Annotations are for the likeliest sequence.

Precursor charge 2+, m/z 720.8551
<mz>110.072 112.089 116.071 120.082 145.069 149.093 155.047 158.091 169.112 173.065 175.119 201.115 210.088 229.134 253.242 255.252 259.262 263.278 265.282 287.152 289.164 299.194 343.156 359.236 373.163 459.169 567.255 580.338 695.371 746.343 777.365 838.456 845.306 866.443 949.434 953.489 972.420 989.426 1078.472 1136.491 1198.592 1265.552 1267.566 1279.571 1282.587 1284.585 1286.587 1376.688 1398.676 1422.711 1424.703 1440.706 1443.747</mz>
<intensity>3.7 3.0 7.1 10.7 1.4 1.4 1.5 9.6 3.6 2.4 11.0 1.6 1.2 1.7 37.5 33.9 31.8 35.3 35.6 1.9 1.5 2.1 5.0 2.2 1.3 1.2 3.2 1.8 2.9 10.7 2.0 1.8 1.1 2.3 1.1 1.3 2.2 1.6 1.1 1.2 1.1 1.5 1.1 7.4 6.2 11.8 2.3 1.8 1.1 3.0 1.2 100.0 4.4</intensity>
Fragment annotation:
y1 +R	175.119
y7	746.343
y9 +QD	989.426
b2 +[+304.2071]-FQ	580.338
b3 +D	695.371
b5 +GN	866.443
y1-NH3	158.091
y9-NH3	972.420
precursor	1440.706
imm F	120.082
Plausible peptides:
* [+304.2071]-FQDGNVEGDR	strong
Modified residues: a TMTpro tag on the N-terminus | Formula: C54[13C]7H94N16[15N]2O22 | Calculated mass: 1439.6966 Da | Share of listed intensity explained: 36% | Bond coverage: 5 of 9 | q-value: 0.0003

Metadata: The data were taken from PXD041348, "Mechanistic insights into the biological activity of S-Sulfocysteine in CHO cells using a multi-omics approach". Organism: Cricetulus griseus. Sample details: run type: fraction series; strain: CHO-K1 GS; material: cells; extract: tryptic peptides, high pH reversed-phase fraction; fraction: fraction 1. Peptides were produced with trypsin as the protease. The data come from timsTOF Pro.